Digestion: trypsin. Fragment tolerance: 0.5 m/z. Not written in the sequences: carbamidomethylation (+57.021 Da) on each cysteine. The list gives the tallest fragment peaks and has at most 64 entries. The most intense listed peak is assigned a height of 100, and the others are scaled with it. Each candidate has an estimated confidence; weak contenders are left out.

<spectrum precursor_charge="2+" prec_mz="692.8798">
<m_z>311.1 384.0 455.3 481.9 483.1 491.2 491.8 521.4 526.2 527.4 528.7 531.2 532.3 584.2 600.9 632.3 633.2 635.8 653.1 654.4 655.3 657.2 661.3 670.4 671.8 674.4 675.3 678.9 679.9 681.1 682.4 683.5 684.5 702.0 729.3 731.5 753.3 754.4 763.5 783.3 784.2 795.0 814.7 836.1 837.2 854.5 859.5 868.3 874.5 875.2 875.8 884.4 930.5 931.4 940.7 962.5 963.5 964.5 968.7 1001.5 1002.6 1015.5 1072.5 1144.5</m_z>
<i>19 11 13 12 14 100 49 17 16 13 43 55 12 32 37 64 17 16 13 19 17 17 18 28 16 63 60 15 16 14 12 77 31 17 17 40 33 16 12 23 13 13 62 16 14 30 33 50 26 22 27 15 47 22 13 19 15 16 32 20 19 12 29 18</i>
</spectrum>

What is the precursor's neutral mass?
Result 1383.745 Da; calc: (m/z − 1.00728) × 2.

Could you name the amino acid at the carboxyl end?
R, that is, arginine.

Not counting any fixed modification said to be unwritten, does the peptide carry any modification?
No, there is none to report.

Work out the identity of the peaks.
531.2 -> y4, 632.3 -> y5 +T, 731.5 -> y6 +V, 859.5 -> y7 +Q, 930.5 -> y8 +A, 1001.5 -> y9 +A, 1072.5 -> y10 +A, 600.9 -> y11++ +Q, 384.0 -> b4, 455.3 -> b5 +A, 526.2 -> b6 +A, 654.4 -> b7 +Q, 753.3 -> b8 +V, 854.5 -> b9 +T, 683.5 -> parent-H2O++, 532.3 -> y4 isotope, 633.2 -> y5 isotope, 754.4 -> b8 isotope, 931.4 -> y8 isotope

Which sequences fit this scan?
  IAQAAAQVTDLQR: near certain, 99%